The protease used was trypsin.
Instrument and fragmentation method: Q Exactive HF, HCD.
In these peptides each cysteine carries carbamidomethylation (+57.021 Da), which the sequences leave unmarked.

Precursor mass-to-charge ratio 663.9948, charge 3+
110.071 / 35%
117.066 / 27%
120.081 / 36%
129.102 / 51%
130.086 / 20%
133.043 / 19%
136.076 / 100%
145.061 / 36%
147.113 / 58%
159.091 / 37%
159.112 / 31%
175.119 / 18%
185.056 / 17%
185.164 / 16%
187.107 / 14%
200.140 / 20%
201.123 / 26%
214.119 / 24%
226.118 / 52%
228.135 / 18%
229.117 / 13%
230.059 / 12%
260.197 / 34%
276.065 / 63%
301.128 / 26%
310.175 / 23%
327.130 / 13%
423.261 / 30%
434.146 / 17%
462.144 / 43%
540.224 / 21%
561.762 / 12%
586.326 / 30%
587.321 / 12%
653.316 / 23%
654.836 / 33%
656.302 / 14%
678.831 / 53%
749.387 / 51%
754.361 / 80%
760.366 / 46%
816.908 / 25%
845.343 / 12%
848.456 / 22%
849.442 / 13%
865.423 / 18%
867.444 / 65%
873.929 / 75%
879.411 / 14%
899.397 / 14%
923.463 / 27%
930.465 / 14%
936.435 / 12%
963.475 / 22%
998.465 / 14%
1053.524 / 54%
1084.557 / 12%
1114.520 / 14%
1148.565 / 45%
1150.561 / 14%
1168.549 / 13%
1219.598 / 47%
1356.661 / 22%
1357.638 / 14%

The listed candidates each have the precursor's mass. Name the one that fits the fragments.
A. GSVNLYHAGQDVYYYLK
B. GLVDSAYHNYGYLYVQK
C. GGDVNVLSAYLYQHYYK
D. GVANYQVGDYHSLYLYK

Choose A, GSVNLYHAGQDVYYYLK.

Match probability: 99%
Peak annotations:
* 136.076 = imm Y
* 873.929 = y14++
* 147.113 = y1
* 678.831 = y11++
* 226.118 = b3-H2O
* 129.102 = y1-H2O
* 749.387 = y5
* 1219.598 = y10
* 760.366 = y12++
* 1148.565 = y9
* 145.061 = b2
* 110.071 = imm H
* 260.197 = y2
* 159.112 = internal SV-CO
* 423.261 = y3
* 586.326 = y4
* 117.066 = a2
* 923.463 = y15++
* 301.128 = internal YH
* 816.908 = y13++
* 214.119 = internal VN
* 963.475 = y7
* 1356.661 = y11
* 848.456 = y6
* 130.086 = y1-NH3
* 200.140 = internal NL-CO
* 865.423 = y14-NH3++
* 228.135 = internal NL
* 187.107 = internal SV